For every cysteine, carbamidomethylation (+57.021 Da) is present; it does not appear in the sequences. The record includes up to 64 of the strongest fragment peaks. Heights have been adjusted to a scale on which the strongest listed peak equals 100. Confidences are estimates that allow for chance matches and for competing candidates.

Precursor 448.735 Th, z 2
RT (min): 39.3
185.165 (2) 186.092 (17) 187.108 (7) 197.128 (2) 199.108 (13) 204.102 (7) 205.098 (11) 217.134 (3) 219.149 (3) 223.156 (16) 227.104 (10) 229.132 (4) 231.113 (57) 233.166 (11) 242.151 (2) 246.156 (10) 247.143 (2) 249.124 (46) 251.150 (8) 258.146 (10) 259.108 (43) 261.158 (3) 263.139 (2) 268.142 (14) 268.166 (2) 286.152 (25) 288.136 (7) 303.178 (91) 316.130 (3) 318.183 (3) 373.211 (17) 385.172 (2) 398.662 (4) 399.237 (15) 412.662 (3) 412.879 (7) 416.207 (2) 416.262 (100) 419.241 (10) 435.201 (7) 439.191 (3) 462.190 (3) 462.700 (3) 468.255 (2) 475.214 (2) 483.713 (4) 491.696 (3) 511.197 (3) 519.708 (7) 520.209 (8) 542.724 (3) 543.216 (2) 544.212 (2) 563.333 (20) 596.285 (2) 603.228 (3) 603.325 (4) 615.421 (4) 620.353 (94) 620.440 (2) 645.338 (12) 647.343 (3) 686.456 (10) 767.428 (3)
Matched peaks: 246.156 (y(2) +AR), 303.178 (y(3) +G), 416.262 (y(4) +I), 563.333 (y(5) +F), 620.353 (y(6) +G), 767.428 (y(7) +F), 229.132 (y(2)-NH3), 286.152 (y(3)-NH3), 399.237 (y(4)-NH3), 603.325 (y(6)-NH3), 259.108 (b(2)-H2O), 316.130 (b(3)-H2O), 249.124 (a(2)), 205.098 (internal FG), 233.166 (internal FI-CO), 242.151 (internal IGA), 261.158 (internal FI), 318.183 (internal GFI)
First choice: EFGFIGAR - 99%
Chemical formula: C42H61N11O11; Calculated mass: 895.4552 Da

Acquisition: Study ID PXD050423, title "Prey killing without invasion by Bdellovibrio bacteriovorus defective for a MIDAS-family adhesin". Urea denaturation, TCEP reduction, chloroacetamide alkylation, LysC and trypsin digestion, C18 stage-tip desalting; nanoLC (C18, 120 min gradient) on Q Exactive, DDA, HCD. Sample conditions: organism: Escherichia coli prey with Bdellovibrio bacteriovorus predator; strain: B. bacteriovorus HD100 Δbd0875 on E. coli S17-1; material: empty bdelloplasts enriched by Percoll gradient; genotype: predator deletion of bd0875 (MIDAS adhesin). Proteins were subjected to digestion with trypsin. Instrument: Q Exactive (fragmentation by HCD).